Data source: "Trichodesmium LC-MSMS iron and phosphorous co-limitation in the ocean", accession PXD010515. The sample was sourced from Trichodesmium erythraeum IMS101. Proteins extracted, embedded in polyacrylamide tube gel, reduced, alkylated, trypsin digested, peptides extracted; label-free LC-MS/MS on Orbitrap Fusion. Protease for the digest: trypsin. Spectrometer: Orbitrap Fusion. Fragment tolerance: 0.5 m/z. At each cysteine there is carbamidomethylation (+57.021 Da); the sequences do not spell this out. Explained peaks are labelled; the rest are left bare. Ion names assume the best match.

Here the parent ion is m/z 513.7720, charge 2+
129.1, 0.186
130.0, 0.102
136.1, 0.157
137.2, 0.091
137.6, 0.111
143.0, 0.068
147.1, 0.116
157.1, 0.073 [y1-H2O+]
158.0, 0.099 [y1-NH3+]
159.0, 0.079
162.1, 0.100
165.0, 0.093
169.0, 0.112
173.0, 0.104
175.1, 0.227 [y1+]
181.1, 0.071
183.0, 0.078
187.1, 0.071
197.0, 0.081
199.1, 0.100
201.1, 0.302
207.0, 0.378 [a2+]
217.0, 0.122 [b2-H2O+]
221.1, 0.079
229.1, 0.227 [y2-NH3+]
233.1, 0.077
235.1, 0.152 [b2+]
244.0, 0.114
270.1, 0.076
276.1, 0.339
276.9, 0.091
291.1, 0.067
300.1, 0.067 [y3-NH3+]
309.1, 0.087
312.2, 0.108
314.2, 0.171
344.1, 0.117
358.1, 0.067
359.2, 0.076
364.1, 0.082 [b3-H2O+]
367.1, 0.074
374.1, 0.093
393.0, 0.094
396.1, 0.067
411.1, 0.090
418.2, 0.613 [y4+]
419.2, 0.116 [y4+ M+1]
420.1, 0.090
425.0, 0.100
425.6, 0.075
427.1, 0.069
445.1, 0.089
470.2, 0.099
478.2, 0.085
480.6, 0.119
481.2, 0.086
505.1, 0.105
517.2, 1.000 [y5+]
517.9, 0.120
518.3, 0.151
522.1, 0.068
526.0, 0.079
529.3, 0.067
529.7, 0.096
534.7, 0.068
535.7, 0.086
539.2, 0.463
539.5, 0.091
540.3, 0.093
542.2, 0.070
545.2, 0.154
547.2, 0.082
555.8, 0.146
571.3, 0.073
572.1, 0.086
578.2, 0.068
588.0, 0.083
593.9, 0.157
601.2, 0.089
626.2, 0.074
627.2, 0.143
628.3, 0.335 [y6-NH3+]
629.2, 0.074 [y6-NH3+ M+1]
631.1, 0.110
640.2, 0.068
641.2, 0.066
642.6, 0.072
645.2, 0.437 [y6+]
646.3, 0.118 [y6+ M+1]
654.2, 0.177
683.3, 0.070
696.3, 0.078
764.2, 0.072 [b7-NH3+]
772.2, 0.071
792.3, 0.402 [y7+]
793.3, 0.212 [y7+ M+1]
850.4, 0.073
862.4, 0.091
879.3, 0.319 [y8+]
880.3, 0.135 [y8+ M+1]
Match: FSFQVTAAR - almost certain, 99%
Modifications: none; Chemical formula: C47H71N13O13; Mass error: +0.0 ppm; Explained intensity: 39%; Source protein: site-specific DNA-methyltransferase (adenine-specific) (Tery_4473, Q10WB4); Measured neutral mass: 1025.529 Da; Order not fixed by the main ion series: T6-A8